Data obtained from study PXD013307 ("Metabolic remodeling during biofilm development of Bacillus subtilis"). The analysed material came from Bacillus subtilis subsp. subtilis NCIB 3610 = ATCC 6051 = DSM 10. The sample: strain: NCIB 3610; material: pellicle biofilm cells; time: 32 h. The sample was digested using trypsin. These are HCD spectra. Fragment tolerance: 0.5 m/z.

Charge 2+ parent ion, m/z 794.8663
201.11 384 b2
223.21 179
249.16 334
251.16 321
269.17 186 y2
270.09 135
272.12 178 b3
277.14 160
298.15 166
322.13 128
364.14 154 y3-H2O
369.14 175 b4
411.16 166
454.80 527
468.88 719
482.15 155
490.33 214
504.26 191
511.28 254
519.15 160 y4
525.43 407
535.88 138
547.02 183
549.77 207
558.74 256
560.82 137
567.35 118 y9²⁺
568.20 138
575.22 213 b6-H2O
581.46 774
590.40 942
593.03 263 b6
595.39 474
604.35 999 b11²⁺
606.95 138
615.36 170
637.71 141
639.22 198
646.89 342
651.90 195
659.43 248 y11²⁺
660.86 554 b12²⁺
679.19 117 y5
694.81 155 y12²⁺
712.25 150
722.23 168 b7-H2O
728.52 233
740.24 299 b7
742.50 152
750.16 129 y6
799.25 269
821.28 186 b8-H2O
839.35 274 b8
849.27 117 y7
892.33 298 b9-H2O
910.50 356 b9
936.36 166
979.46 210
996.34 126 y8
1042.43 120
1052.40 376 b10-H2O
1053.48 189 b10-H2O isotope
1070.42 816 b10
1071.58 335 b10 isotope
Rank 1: EAAPSHFVAC(cam)HLYS (confidence 0.99)
PTMs: carbamidomethylation on C10
Monoisotopic mass: 1587.7140 Da
Precursor error: +2.5 ppm
Backbone bonds with an ion: 11 of 13
Source protein: Oligopeptide transport ATP-binding protein AppF (appF, P42065)
Residues: 316-329
Taxon: Bacillus subtilis
Observed mass: 1587.718 Da
Residues whose order the peaks leave open: E1-A2, Y13-S14